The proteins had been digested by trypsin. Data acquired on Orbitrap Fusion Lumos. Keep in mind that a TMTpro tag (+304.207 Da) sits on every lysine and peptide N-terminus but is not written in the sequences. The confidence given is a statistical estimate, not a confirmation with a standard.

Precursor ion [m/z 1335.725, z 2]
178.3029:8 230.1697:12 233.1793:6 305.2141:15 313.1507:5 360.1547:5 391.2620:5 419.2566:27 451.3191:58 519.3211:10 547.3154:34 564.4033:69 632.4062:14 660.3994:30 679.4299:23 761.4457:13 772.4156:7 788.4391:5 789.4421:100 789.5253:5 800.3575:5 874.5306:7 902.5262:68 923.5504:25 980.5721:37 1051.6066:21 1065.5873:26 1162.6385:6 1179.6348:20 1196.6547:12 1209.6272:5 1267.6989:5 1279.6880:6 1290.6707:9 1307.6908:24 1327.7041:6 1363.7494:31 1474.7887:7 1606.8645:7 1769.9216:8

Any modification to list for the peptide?
Modifications to report: none.

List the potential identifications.
NQLEIYNQPSQAGPFDIK (near certain)

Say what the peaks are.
{"y1": 451.3191, "y2": 564.4033, "y3": 679.4299, "y5": 923.5504, "y6": 980.5721, "y7": 1051.6066, "y10": 1363.7494, "b1": 419.2566, "b2": 547.3154, "b3": 660.3994, "b4": 789.4421, "b5": 902.5262, "b6": 1065.5873, "b7": 1179.6348, "b8": 1307.6908, "y8-NH3": 1162.6385, "y11-NH3": 1474.7887, "b4-NH3": 772.4156, "b8-NH3": 1290.6707, "a1": 391.2620, "a2": 519.3211, "a3": 632.4062, "a4": 761.4457, "a5": 874.5306, "a8": 1279.6880, "internal QPS": 313.1507, "internal PFD": 360.1547, "cleaved tag": 305.2141}

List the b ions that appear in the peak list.
b1, b2, b3, b4, b5, b6, b7 and b8.